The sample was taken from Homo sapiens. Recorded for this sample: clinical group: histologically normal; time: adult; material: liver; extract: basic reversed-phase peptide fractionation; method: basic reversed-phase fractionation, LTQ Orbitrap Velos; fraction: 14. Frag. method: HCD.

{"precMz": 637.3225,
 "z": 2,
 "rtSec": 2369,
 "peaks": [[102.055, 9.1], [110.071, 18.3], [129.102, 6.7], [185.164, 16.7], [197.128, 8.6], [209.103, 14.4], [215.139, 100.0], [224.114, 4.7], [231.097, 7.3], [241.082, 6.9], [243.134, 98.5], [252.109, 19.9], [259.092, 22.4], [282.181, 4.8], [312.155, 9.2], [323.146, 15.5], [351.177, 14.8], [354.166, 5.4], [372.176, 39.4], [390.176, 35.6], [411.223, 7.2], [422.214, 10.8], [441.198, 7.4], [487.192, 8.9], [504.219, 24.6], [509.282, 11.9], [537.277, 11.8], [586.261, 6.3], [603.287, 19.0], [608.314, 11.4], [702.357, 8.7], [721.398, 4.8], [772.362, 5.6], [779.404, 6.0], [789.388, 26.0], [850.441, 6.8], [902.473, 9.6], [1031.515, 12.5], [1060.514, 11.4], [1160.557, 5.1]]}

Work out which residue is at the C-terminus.
It is tyrosine (Y).

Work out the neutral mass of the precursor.
Using (m/z − 1.00728) × 2, the mass is 1272.630 Da.

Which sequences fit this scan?
IEELSVVNHAY
Match probability: 99%

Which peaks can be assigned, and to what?
102.055 is imm(E); 110.071 is imm(H); 209.103 is internal HA; 215.139 is a(2); 224.114 is internal NH-CO; 231.097 is internal EE-CO; 241.082 is internal EE-H2O; 243.134 is b(2); 252.109 is internal NH; 259.092 is internal EE; 323.146 is internal NHA; 351.177 is internal VNH; 354.166 is b(3)-H2O; 372.176 is b(3); 390.176 is y(3); 422.214 is internal VNHA; 487.192 is y(4)-NH3; 504.219 is y(4); 586.261 is y(5)-NH3; 603.287 is y(5); 702.357 is y(6); 772.362 is y(7)-NH3; 789.388 is y(7); 902.473 is y(8); 1031.515 is y(9); 1160.557 is y(10)

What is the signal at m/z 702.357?
m/z 702.357 is identified as y(6), representing the last 6 residues (VVNHAY), charge 1+.

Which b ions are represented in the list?
b2 and b3.

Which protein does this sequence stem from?
Aldehyde oxidase (AOX1, Q06278), residues 291 to 301.

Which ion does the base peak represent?
At m/z 215.139 the ion is a(2), which denotes the first 2 residues (IE), charge 1+, minus CO.